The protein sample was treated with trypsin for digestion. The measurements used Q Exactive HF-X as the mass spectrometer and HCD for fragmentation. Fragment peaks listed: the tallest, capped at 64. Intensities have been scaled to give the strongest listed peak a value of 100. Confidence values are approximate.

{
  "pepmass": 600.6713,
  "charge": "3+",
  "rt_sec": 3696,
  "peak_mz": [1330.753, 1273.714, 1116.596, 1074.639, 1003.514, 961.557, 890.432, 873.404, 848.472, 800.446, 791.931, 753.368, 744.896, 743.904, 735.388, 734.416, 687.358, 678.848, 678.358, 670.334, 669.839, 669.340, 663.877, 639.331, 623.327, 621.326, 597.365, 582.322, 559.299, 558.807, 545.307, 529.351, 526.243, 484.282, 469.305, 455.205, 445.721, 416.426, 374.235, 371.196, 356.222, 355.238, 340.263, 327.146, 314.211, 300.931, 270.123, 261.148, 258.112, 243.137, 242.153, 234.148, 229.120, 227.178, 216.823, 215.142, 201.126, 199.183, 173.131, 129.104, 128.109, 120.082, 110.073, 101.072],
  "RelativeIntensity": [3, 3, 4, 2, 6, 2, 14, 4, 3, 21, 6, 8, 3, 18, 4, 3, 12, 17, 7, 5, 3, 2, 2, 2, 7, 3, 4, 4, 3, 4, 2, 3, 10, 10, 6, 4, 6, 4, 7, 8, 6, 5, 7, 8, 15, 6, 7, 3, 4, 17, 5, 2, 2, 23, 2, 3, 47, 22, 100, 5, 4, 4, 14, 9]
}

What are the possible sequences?
#1 TVLIQELIHNIAQGHN [99%]

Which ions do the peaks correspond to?
immonium Q at 101.072, immonium H at 110.073, a2 at 173.131, int(LI-CO) at 199.183, b2 at 201.126, int(EL-CO) at 215.142, int(LI) at 227.178, int(IQ) at 242.153, int(EL) at 243.137, int(QE) at 258.112, y2 at 270.123, b3 at 314.211, y3 at 327.146, int(LIQ) at 355.238, int(ELI) at 356.222, int(IQE) at 371.196, y8++ at 445.721, y4 at 455.205, int(LIQE) at 484.282, y5 at 526.243, y10++ at 558.807, y11++ at 623.327, y6 at 639.331, y12-H2O++ at 678.358, y12-NH3++ at 678.848, y12++ at 687.358, y13-NH3++ at 735.388, y13++ at 743.904, y7 at 753.368, y14-NH3++ at 791.931, y14++ at 800.446, y8-NH3 at 873.404, y8 at 890.432, y9 at 1003.514, y10 at 1116.596

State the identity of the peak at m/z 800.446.
m/z 800.446 is due to y14++, that is, the last 14 residues (LIQELIHNIAQGHN), charge 2+.

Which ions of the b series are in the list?
b2 and b3.